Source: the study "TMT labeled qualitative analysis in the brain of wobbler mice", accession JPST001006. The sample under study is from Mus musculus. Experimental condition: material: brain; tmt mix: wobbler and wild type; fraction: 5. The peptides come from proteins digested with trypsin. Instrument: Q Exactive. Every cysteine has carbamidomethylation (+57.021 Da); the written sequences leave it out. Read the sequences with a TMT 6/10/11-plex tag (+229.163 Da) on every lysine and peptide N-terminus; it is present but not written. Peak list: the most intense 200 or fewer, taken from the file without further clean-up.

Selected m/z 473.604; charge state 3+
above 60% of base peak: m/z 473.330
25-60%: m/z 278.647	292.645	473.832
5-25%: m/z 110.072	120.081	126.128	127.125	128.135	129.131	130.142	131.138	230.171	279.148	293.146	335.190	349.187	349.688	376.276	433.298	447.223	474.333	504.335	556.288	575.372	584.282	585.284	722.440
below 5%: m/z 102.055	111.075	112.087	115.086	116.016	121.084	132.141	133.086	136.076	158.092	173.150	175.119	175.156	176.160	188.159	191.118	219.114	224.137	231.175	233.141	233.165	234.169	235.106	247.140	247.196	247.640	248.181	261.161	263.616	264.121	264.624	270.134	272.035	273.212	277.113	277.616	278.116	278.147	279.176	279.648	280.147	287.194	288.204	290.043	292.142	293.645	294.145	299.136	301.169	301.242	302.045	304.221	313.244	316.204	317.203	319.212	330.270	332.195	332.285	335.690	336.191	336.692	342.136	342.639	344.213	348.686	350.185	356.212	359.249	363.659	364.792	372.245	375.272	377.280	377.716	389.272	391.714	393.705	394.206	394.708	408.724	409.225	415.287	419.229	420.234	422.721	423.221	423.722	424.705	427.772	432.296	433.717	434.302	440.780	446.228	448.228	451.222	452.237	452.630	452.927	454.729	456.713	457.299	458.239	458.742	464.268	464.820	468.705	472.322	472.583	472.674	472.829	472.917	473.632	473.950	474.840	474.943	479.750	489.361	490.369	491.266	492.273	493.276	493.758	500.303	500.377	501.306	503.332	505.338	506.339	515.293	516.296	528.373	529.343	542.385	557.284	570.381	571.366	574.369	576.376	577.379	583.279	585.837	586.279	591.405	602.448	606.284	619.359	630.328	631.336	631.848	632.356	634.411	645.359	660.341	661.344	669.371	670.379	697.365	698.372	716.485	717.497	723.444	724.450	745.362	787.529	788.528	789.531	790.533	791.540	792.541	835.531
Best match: GCHLFAAGK, probability 0.99
Mods: only the fixed ones; Theoretical neutral mass: 1417.7906 Da; Intensity explained: 49%; Source protein: Citron Rho-interacting kinase (Cit, P49025); Residues: 1713-1721; Taxon: Mus musculus; Order not shown by the fragments: none
Peak labels: 376.28 = y1; 433.30 = y2; 504.34 = y3; 575.37 = y4; 722.44 = y5; 835.53 = y6; 287.19 = b1; 447.22 = b2; 584.28 = b3; 292.65 = b3^2; 697.37 = b4; 349.19 = b4^2; 422.72 = b5^2; 458.24 = b6^2; 493.76 = b7^2; 359.25 = y1-NH3; 415.29 = y2-H2O; 419.23 = a2; 556.29 = a3; 669.37 = a4; 191.12 = internal FA-CO; 219.11 = internal FA; 233.17 = internal LF-CO; 261.16 = internal LF; 332.20 = internal LFA; 110.07 = immonium H; 120.08 = immonium F; 230.17 = intact tag; 126.13 = tag reporter; 127.13 = tag reporter; 128.14 = tag reporter; 129.13 = tag reporter; 130.14 = tag reporter; 131.14 = tag reporter; 111.08 = immonium H+i; 121.08 = immonium F+i; 132.14 = tag reporter+i; 231.18 = intact tag+i; 234.17 = internal LF-CO+i; 293.15 = b3^2+i; 293.65 = b3^2+2i; 294.15 = b3^2+3i; 349.69 = b4^2+i; 377.28 = y1+i; 420.23 = a2+i; 423.22 = b5^2+i; 423.72 = b5^2+2i; 434.30 = y2+i; 448.23 = b2+i; 458.74 = b6^2+i; 505.34 = y3+i; 506.34 = y3+2i; 576.38 = y4+i; 577.38 = y4+2i; 585.28 = b3+i; 670.38 = a4+i; 698.37 = b4+i; 723.44 = y5+i; 724.45 = y5+2i